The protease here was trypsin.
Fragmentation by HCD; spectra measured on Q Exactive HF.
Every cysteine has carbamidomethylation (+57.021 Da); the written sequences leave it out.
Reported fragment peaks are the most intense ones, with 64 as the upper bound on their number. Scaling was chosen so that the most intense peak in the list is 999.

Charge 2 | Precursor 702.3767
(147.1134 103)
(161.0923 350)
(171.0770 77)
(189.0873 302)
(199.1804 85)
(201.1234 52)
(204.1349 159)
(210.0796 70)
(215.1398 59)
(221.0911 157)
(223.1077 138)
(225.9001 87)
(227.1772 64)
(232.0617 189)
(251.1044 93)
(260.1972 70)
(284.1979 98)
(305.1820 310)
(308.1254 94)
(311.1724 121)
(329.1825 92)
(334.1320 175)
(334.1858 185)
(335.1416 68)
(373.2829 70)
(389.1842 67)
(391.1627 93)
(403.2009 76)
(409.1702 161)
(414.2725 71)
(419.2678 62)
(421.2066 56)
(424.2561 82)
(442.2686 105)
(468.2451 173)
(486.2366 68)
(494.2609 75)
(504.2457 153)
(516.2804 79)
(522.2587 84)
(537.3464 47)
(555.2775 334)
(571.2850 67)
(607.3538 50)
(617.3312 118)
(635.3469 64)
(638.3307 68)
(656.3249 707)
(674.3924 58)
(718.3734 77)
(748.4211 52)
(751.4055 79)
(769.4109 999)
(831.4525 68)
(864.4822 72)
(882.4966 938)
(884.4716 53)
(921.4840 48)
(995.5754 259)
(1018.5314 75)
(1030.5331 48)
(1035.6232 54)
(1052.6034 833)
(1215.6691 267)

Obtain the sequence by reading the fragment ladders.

For the precursor at m/z 702.3767 in charge state 2+, the neutral mass is 1402.739 Da.

y ladder (C-terminus first), start = water + proton (19.018):
y1 147.1134: +128.0956 = K
y2 204.1349: +57.0215 = G
y3 305.1820: +101.0471 = T
y4 468.2451: +163.0631 = Y
y5 555.2775: +87.0324 = S
y6 656.3249: +101.0474 = T
y7 769.4109: +113.0860 = L/I
y8 882.4966: +113.0857 = L/I
y9 995.5754: +113.0788 = L/I
y10 1052.6034: +57.0280 = G
y11 1215.6691: +163.0657 = Y
Spacing between the final y ion and MH+: 188.08 = a gap that may be G + M, or S + T (this step gives no order)

b-ion ladder, read starting at the N-terminus, from a single proton (1.007):
b2 189.0873: +188.0800 = a gap that may be G + M, or S + T (this step gives no order)
b4 409.1702: +220.0829 = a gap that may be G + Y (this step gives no order)
b5 522.2587: +113.0885 = L/I
b6 635.3469: +113.0882 = L/I
b7 748.4211: +113.0742 = L/I

So far the sequence reads <188.0800>YGLLLTSYTGK, with masses in place of the unread parts. Leu and Ile weigh the same, so both are written L.

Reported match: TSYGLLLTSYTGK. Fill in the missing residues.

Gap 188.0800 -> TS (188.080)
Calculated mass 1402.734 Da; observed 1402.739 Da.

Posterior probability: 99%
Fragment ions: 147.1134 = y1, 204.1349 = y2, 305.1820 = y3, 468.2451 = y4, 555.2775 = y5, 656.3249 = y6, 769.4109 = y7, 882.4966 = y8, 995.5754 = y9, 1052.6034 = y10, 1215.6691 = y11, 189.0873 = b2, 409.1702 = b4, 522.2587 = b5, 635.3469 = b6, 748.4211 = b7, 751.4055 = y7-H2O, 864.4822 = y8-H2O, 171.0770 = b2-H2O, 391.1627 = b4-H2O, 504.2457 = b5-H2O, 617.3312 = b6-H2O, 831.4525 = b8-H2O, 161.0923 = a2, 494.2609 = a5, 199.1804 = internal LL-CO, 215.1398 = internal LT, 221.0911 = internal YG, 223.1077 = internal SY-CO, 227.1772 = internal LL, 251.1044 = internal SY, 284.1979 = internal GLL, 308.1254 = internal SYG, 421.2066 = internal SYGL